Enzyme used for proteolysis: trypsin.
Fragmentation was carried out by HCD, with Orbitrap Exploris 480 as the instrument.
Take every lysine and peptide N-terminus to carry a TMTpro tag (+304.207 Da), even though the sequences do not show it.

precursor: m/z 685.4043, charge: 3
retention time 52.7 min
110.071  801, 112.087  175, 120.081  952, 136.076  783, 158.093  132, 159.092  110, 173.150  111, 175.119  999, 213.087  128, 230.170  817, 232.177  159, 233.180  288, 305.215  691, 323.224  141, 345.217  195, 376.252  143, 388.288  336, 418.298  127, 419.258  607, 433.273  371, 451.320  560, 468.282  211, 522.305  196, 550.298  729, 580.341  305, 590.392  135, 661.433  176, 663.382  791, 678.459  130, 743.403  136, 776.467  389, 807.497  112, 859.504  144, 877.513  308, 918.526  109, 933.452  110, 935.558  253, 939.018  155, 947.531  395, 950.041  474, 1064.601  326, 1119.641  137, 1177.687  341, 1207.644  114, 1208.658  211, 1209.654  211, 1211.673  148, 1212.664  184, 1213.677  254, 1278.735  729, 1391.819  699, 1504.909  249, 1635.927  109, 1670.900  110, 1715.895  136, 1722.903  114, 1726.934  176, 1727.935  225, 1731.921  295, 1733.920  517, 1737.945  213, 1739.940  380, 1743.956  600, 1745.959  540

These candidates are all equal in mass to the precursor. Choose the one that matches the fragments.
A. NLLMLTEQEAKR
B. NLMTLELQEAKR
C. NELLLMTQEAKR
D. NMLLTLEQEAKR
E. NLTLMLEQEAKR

Option D. Compare the matched b and y ions: 11 for A, 12 for B, 8 for C, 16 for D and 11 for E.

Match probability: 0.99
Assignments: 175.119 y1, 678.459 y3, 807.497 y4, 935.558 y5, 468.282 y5^2, 1064.601 y6, 1177.687 y7, 1278.735 y8, 1391.819 y9, 1504.909 y10, 419.258 b1, 550.298 b2, 663.382 b3, 776.467 b4, 877.513 b5, 1119.641 b7, 158.093 y1-NH3, 590.392 y2-NH3, 661.433 y3-NH3, 918.526 y5-NH3, 580.341 y7-H2O^2, 859.504 b5-H2O, 522.305 a2, 112.087 imm R-NH3, 305.215 whole tag